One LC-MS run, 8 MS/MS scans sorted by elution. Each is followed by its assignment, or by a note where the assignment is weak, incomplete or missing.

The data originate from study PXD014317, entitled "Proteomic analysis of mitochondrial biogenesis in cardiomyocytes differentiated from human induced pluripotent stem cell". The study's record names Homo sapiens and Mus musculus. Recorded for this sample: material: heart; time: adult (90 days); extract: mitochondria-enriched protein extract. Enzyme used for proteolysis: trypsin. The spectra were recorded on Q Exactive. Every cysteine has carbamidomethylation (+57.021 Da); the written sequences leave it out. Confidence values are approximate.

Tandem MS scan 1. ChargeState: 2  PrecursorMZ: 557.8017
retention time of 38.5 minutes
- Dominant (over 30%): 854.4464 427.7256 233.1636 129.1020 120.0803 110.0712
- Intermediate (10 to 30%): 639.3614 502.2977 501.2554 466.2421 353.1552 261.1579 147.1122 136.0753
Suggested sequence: IFSQHLQNK 99%
Elemental formula: C50H79N15O14 | Matched intensity: 94% | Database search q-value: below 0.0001 | Taxon: Mus musculus
Fragment matches:
- 110.07: imm H
- 120.08: imm F
- 129.10: y1-H2O
- 147.11: y1
- 233.16: a2
- 261.16: b2
- 353.16: int(SQH)
- 427.73: b7(2+)
- 501.26: y8(2+)
- 502.30: y4
- 639.36: y5
- 854.45: b7

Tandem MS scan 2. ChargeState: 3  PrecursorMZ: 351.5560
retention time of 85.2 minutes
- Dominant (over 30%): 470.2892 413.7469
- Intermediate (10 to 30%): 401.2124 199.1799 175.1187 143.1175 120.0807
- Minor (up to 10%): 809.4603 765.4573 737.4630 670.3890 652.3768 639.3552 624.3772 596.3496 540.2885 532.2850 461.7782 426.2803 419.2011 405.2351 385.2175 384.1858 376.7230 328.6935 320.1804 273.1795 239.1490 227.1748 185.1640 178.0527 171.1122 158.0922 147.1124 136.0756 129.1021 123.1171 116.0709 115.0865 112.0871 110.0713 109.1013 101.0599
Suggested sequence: LLGLVRPER 99%
Elemental formula: C47H85N15O12 | Matched intensity: 79% | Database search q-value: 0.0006 | Taxon: Mus musculus
Fragment matches:
- 112.09: imm R-NH3
- 143.12: int(LG-CO)
- 158.09: y1-NH3
- 171.11: int(LG)
- 175.12: y1
- 199.18: a2
- 227.17: b2
- 320.18: y5-NH3(2+)
- 328.69: y5(2+)
- 376.72: y6-NH3(2+)
- 384.19: y3-NH3
- 401.21: y3
- 405.24: y7-NH3(2+)
- 413.75: y7(2+)
- 426.28: int(GLVR)
- 461.78: y8-NH3(2+)
- 470.29: y8(2+)
- 540.29: y4-NH3
- 639.36: y5-NH3
- 809.46: y7-NH3

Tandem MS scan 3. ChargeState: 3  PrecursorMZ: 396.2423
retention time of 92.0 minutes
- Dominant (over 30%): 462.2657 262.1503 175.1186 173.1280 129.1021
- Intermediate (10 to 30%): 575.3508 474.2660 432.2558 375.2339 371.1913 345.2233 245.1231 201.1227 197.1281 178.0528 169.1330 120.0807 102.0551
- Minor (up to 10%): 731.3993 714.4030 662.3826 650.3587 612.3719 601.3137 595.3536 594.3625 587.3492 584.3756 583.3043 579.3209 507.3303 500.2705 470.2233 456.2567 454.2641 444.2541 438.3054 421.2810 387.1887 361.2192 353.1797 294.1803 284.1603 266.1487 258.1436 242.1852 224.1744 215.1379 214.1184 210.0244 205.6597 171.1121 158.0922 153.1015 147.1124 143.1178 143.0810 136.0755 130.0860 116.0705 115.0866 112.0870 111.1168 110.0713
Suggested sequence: KLPVSSLSISR 99%
Elemental formula: C52H95N15O16 | Matched intensity: 56% | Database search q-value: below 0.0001 | Taxon: Mus musculus
Fragment matches:
- 112.09: imm R-NH3
- 158.09: y1-NH3
- 169.13: int(PV-CO)
- 173.13: int(SL-CO)
- 175.12: y1
- 197.13: int(PV)
- 201.12: int(SL)
- 224.17: b2-H2O
- 242.19: b2
- 245.12: y2-NH3
- 262.15: y2
- 266.15: int(PVS-H2O)
- 284.16: int(PVS)
- 371.19: int(PVSS)
- 375.23: y3
- 421.28: b4-NH3
- 438.31: b4
- 444.25: y4-H2O
- 462.27: y4
- 507.33: b5-H2O
- 575.35: y5
- 584.38: a6
- 594.36: b6-H2O
- 612.37: b6
- 662.38: y6
- 731.40: y7-H2O

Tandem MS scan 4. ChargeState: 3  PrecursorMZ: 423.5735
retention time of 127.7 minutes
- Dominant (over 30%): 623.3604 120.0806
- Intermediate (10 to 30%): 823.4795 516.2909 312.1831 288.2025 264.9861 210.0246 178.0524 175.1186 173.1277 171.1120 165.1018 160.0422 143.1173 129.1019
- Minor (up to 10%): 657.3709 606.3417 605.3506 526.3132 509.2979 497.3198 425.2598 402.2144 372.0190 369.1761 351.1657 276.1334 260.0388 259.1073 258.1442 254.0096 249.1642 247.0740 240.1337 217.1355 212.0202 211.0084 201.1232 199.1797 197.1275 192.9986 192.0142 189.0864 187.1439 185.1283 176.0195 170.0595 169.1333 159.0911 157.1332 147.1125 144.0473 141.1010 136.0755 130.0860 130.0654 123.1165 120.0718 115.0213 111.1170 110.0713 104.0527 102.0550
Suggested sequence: FQGLSLPTHLR 99%
Elemental formula: C58H93N17O15 | Matched intensity: 54% | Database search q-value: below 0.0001 | Taxon: Mus musculus
Fragment matches:
- 110.07: imm H
- 120.08: imm F
- 143.12: int(GL-CO)
- 171.11: int(GL)
- 173.13: int(LS-CO)
- 175.12: y1
- 201.12: int(LS)
- 240.13: int(GLS-H2O)
- 258.14: int(GLS)
- 259.11: b2-NH3
- 276.13: b2
- 288.20: y2
- 312.18: y5(2+)
- 425.26: y3
- 526.31: y4
- 605.35: y5-H2O
- 623.36: y5
- 823.48: y7

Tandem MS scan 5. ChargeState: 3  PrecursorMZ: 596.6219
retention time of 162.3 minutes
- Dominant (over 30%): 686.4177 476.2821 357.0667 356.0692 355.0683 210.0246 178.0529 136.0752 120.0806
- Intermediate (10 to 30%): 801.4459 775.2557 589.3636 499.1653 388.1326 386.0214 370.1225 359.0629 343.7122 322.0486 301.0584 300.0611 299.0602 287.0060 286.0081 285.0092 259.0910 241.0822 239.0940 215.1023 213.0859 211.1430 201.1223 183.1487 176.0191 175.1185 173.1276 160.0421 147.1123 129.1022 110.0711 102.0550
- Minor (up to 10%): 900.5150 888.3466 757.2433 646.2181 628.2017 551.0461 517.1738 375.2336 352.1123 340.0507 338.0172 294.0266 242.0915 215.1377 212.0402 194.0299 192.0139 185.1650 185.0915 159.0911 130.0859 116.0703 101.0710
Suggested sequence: EEEEEELVDPLTTVR 99%
Elemental formula: C75H122N18O32 | Matched intensity: 34% | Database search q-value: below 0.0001
Fragment matches:
- 102.06: a1
- 175.12: y1
- 241.08: b2-H2O
- 259.09: b2
- 343.71: y6(2+)
- 370.12: b3-H2O
- 375.23: y3
- 388.13: b3
- 476.28: y4
- 499.17: b4-H2O
- 517.17: b4
- 589.36: y5
- 628.20: b5-H2O
- 646.22: b5
- 686.42: y6
- 757.24: b6-H2O
- 775.26: b6
- 801.45: y7
- 888.35: b7
- 900.52: y8

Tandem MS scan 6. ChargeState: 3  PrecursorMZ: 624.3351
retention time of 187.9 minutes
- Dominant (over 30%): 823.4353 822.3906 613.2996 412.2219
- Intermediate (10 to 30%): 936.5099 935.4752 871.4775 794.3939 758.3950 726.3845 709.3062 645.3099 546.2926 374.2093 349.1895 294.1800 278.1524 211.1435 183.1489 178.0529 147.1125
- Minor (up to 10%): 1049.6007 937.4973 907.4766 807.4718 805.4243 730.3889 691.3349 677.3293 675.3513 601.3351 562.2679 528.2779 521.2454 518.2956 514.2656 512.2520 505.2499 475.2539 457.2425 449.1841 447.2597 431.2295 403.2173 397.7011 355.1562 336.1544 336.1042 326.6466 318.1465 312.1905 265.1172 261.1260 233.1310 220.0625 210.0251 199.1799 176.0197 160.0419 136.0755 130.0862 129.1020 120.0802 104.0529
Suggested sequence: M[Oxidation]LLMM[Oxidation]GLLLPLTYAMK 60%; M[Oxidation]LLM[Oxidation]MGLLLPLTYAMK 40%
These differ only in where the modification sits.
Taxon: Mus musculus
Fragment matches (first sequence):
- 104.05: imm M
- 129.10: y1-H2O
- 130.09: y1-NH3
- 136.08: imm Y
- 147.11: y1
- 183.15: int(LP-CO)
- 211.14: int(LP)
- 233.13: a2
- 261.13: b2
- 265.12: int(TY)
- 278.15: y2
- 294.18: int(PLT-H2O)
- 312.19: int(PLT)
- 318.15: int(M[Oxidation]GL)
- 336.10: int(MM[Oxidation]G)
- 336.15: int(TYA)
- 349.19: y3
- 374.21: b3
- 403.22: y7-H2O(2+)
- 412.22: y7(2+)
- 431.23: int(M[Oxidation]GLL)
- 449.18: int(LMM[Oxidation]G)
- 475.25: int(PLTY)
- 505.25: b4
- 512.25: y4
- 546.29: int(PLTYA)
- 613.30: y5
- 645.31: b6-CH4SO
- 677.33: int(PLTYAM)
- 709.31: b6
- 726.38: y6
- 758.40: b7-CH4SO
- 794.39: a7
- 805.42: y7-H2O
- 822.39: b7
- 823.44: y7
- 871.48: b8-CH4SO
- 907.48: a8
- 935.48: b8
- 1049.60: y9

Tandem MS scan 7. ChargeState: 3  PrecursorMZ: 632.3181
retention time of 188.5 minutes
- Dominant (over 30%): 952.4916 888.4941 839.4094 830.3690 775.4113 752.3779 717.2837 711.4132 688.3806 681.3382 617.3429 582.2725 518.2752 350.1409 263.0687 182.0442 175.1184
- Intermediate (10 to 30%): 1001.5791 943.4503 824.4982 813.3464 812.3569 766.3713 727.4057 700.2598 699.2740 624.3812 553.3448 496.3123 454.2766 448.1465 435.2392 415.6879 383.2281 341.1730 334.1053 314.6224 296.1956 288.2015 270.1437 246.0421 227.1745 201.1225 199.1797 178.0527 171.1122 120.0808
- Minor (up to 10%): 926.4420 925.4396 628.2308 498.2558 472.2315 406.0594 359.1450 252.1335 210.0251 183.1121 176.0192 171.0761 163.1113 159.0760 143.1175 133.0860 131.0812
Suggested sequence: CPPSTVSTAKKGSQGHPR 55%
Fragment matches:
- 175.12: y1
- 341.17: y6(2+)
- 681.34: y6
- 727.41: y14(2+)
- 812.36: b8-H2O
- 830.37: b8

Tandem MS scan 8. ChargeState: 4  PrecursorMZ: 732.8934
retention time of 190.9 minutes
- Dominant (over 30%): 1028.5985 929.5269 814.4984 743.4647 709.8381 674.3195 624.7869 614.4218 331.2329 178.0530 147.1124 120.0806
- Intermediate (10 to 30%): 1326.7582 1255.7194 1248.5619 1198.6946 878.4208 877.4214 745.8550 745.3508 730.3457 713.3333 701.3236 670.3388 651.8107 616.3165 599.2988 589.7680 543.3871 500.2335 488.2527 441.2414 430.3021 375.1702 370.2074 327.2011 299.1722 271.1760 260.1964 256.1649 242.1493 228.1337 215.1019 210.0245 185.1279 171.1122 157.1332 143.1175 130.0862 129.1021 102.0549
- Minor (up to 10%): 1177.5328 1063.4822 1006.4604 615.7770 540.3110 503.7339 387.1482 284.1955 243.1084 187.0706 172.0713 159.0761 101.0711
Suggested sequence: VAGM[Oxidation]LQNFEGNAVAAIAGGLVDAEALVALK 99%
Elemental formula: C129H214N34O41S | Matched intensity: 71% | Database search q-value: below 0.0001 | Taxon: Mus musculus
Fragment matches:
- 101.07: imm Q
- 102.05: imm E
- 120.08: imm F
- 129.10: y1-H2O
- 130.09: y1-NH3
- 143.12: a2
- 147.11: y1
- 157.13: int(AI-CO)
- 159.08: int(EG-CO)
- 171.11: b2
- 172.07: int(GN)
- 185.13: int(AI)
- 187.07: int(EG)
- 215.10: int(VD)
- 228.13: b3
- 242.15: int(LQ)
- 243.11: int(QN)
- 256.16: int(AAI)
- 260.20: y2
- 284.20: int(ALV)
- 299.17: int(IAGG)
- 327.20: int(AAIA)
- 331.23: y3
- 375.17: b4
- 387.15: int(DAEA)
- 430.30: y4
- 488.25: b5
- 543.39: y5
- 614.42: y6
- 616.32: b6
- 713.33: b7-NH3
- 730.35: b7
- 743.46: y7
- 814.50: y8
- 877.42: b8
- 878.42: b8 M+1
- 929.53: y9
- 1006.46: b9
- 1028.60: y10
- 1063.48: b10
- 1177.53: b11
- 1198.69: y12
- 1248.56: b12
- 1255.72: y13
- 1326.76: y14